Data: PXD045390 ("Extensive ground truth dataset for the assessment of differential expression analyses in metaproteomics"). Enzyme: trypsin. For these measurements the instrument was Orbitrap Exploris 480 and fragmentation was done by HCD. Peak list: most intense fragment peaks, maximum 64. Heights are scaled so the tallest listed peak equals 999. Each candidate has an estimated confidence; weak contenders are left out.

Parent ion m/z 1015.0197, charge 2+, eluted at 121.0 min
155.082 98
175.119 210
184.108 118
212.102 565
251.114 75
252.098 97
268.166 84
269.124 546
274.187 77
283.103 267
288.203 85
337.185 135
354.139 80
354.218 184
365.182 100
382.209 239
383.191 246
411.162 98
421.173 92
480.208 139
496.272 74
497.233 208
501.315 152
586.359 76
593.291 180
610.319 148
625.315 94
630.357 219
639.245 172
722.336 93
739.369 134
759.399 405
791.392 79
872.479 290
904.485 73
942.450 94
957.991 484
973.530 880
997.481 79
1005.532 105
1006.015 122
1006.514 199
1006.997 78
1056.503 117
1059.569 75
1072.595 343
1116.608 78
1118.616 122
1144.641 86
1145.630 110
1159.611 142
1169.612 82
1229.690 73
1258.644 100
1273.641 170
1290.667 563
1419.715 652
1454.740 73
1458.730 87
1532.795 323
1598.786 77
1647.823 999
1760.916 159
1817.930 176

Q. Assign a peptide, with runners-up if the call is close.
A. NPGIDLEW(+31.99)VTLEENVLR (90%)

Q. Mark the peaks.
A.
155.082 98 int. PG
175.119 210 y1
184.108 118 a2
212.102 565 b2
251.114 75 b3-H2O
252.098 97 b3-NH3
268.166 84 int. PGI
269.124 546 b3
274.187 77 ?
283.103 267 ?
288.203 85 y2
337.185 135 ?
354.139 80 ?
354.218 184 ?
365.182 100 b4-NH3
382.209 239 b4
383.191 246 int. PGID
411.162 98 ?
421.173 92 ?
480.208 139 b5-NH3
496.272 74 int. PGIDL
497.233 208 b5
501.315 152 y4
586.359 76 ?
593.291 180 b6-NH3
610.319 148 b6
625.315 94 int. PGIDLE
630.357 219 y5
639.245 172 ?
722.336 93 b7-NH3
739.369 134 b7
759.399 405 y6
791.392 79 ?
872.479 290 y7
904.485 73 ?
942.450 94 ?
957.991 484 y16(2+)
973.530 880 y8
997.481 79 ?
1005.532 105 ?
1006.015 122 precursor-H2O(2+)
1006.514 199 precursor-NH3(2+)
1006.997 78 ?
1056.503 117 b9
1059.569 75 ?
1072.595 343 y9
1116.608 78 ?
1118.616 122 ?
1144.641 86 ?
1145.630 110 ?
1159.611 142 ?
1169.612 82 ?
1229.690 73 ?
1258.644 100 ?
1273.641 170 y10-NH3
1290.667 563 y10
1419.715 652 y11
1454.740 73 ?
1458.730 87 ?
1532.795 323 y12
1598.786 77 ?
1647.823 999 y13
1760.916 159 y14
1817.930 176 y15